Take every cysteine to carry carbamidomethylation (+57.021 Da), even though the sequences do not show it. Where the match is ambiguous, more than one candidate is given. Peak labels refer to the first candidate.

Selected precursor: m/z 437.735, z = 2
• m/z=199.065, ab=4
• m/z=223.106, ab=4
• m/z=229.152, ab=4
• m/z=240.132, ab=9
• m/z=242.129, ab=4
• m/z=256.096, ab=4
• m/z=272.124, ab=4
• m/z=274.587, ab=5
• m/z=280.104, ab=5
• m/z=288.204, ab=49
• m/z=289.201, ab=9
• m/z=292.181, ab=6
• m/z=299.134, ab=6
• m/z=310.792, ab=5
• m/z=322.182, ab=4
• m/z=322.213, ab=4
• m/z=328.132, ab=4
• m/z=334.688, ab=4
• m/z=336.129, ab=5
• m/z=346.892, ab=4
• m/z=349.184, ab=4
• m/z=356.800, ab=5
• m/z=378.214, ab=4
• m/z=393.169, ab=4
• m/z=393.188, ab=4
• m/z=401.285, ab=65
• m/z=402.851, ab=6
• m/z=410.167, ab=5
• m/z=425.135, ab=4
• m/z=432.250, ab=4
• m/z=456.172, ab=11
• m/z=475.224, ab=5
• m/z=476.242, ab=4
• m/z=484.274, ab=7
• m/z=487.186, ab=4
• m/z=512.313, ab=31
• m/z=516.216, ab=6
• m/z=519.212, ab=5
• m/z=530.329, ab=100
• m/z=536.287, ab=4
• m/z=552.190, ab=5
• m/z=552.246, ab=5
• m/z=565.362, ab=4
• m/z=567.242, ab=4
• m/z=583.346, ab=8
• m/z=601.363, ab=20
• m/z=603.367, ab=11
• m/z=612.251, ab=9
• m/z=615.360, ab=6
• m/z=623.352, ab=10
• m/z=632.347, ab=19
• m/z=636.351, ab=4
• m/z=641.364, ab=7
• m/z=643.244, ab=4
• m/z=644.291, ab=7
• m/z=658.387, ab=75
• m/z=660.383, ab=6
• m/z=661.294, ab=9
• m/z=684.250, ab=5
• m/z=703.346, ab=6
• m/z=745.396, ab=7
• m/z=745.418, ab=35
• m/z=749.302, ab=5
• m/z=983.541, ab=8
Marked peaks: 256.096 -> b3-H2O+, 288.204 -> y2+, 292.181 -> y5-H2O++, 401.285 -> y3+, 456.172 -> b5-H2O+, 512.313 -> y4-H2O+, 530.329 -> y4+, 601.363 -> y5+, 641.364 -> y6-NH3+, 658.387 -> y6+, 745.418 -> y7+
Leading candidate: ESGAEILR
Assignment confidence: high, 99%
Chemical formula: C36H63N11O14
Calculated mass: 873.4556 Da
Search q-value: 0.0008
Protein match: Isoleucine--tRNA ligase (ileS, Q9AAA5)
Precursor neutral mass: 873.455 Da
Order taken from the database: L7-R8

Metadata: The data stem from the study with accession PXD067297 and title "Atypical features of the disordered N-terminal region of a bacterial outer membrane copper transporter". Taxon: Caulobacter vibrioides NA1000. Sample conditions: strain: NA1000; medium: PYE. Proteolysis: trypsin. The spectra were recorded on timsTOF Pro.